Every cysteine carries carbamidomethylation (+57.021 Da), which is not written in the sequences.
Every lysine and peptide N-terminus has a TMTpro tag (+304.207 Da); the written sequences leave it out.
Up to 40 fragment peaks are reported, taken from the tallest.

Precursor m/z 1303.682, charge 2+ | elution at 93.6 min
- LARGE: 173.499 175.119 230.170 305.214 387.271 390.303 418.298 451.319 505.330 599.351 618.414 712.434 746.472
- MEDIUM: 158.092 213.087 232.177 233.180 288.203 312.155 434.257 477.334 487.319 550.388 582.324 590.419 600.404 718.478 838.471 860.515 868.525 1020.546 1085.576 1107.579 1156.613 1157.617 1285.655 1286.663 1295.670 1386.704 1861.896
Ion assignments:
175.119 y1
288.203 y2
387.271 y3
599.351 y5
712.434 y6
868.525 y8
1085.576 y10
1156.613 y11
1285.655 y12
1386.704 y13
418.298 b1
505.330 b2
618.414 b3
746.472 b4
860.515 b5
1020.546 b6
1107.579 b7
158.092 y1-NH3
582.324 y5-NH3
487.319 b2-H2O
600.404 b3-H2O
390.303 a1
477.334 a2
590.419 a3
718.478 a4
213.087 PD internal
312.155 PDV internal
305.214 tag ion
1157.617 y11 13C
Call: LSLQNCSLTEAGCGVLPDVLR, 0.99
Theoretical neutral mass: 2605.3528 Da; Share of listed intensity explained: 80%; Cleavages seen: 17 of 20; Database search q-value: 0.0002; Neutral mass: 2605.349 Da; Order not shown by the fragments: G12-C13, G14-V15, P17-D18

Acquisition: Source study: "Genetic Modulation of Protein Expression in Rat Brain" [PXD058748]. In terms of species, the sample is from Rattus norvegicus. Sample conditions: material: whole brain. Protease for the digest: trypsin. Fragment spectra were generated by HCD and measured on Orbitrap Fusion.